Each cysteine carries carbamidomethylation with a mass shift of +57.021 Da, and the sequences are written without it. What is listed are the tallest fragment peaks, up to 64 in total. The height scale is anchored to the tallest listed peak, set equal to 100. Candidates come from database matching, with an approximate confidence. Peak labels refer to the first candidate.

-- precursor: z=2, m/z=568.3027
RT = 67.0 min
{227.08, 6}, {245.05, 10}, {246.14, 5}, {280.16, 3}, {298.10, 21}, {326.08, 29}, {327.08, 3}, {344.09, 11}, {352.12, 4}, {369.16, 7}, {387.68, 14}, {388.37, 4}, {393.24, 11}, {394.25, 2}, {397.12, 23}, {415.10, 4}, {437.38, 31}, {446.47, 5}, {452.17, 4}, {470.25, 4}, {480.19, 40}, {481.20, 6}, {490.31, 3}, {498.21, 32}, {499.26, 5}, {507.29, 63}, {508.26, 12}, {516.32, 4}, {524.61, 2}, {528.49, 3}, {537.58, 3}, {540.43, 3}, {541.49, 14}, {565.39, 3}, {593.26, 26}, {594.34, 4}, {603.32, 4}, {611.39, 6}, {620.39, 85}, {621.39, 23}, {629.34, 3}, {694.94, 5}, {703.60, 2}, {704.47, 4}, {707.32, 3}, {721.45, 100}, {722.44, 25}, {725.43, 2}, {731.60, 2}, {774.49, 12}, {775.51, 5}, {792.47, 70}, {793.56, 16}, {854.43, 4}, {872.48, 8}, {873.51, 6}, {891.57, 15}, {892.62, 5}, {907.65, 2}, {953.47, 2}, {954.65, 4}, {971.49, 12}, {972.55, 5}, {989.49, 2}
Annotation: 721.45 -> y6; 620.39 -> y5; 792.47 -> y7; 507.29 -> y4; 498.21 -> b5-H2O; 437.38 -> y8-H2O²⁺; 326.08 -> b3-H2O; 722.44 -> y6 iso1; 397.12 -> b4-H2O; 621.39 -> y5 iso1; 793.56 -> y7 iso1; 891.57 -> y8; 774.49 -> y7-H2O; 971.49 -> b9-H2O; 508.26 -> y4 iso1; 344.09 -> b3; 393.24 -> y3; 245.05 -> b2; 872.48 -> b8-H2O; 227.08 -> b2-H2O; 611.39 -> b6-H2O; 246.14 -> y2; 499.26 -> b5-H2O iso1; 892.62 -> y8 iso1; 704.47 -> y6-NH3; 603.32 -> y5-NH3; 516.32 -> b5; 415.10 -> b4; 629.34 -> b6; 490.31 -> y4-NH3; 394.25 -> y3 iso1; 725.43 -> b7-H2O
First choice: EDVATLNFVK
Conf.: 99%
PTMs: none
Molecular formula: C51H82N12O17
Precursor error: -1.1 ppm
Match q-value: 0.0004
Protein: Lipoprotein (mhp377, Q600S7)
Organism: Mesomycoplasma hyopneumoniae

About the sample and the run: Species in the dataset: Mesomycoplasma hyopneumoniae 232 and Mycoplasma feriruminatoris. Sample conditions: strain: 232; material: cells; medium: Hayflick medium without glucose with 0.5% sodium pyruvate; time: 48 h growth. The proteins had been digested by trypsin. Instrument: LTQ Orbitrap Velos (fragmentation by CID). Low-resolution MS/MS; allow 0.5 m/z on fragment masses.